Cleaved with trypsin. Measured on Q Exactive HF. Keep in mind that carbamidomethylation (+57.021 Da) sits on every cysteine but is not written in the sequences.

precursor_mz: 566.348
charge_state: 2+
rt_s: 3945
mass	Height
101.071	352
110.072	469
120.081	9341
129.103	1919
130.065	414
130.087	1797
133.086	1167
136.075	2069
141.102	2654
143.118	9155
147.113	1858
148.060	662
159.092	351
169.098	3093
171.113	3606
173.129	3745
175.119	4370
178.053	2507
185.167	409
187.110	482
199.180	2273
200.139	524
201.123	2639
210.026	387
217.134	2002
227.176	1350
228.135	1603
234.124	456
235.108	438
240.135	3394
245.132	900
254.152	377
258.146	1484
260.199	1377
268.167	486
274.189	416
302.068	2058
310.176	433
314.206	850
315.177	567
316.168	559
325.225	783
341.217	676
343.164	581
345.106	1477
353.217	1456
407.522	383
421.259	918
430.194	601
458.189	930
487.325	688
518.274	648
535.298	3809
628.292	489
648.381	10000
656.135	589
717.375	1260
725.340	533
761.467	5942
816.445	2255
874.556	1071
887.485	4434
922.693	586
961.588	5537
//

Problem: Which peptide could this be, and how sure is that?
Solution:
1) AVSLILNFVR, probability 0.99

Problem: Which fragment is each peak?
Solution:
120.081,F immonium
143.118,a2
169.098,internal VS-H2O
171.113,b2
173.129,internal SL-CO
175.119,y1
187.110,internal VS
199.180,internal LI-CO
200.139,internal LN-CO
201.123,internal SL
227.176,internal LI
228.135,internal LN
240.135,b3-H2O
258.146,b3
274.189,y2
314.206,internal SLI
341.217,internal ILN
353.217,b4-H2O
421.259,y3
518.274,y4-NH3
535.298,y4
648.381,y5
761.467,y6
874.556,y7
961.588,y8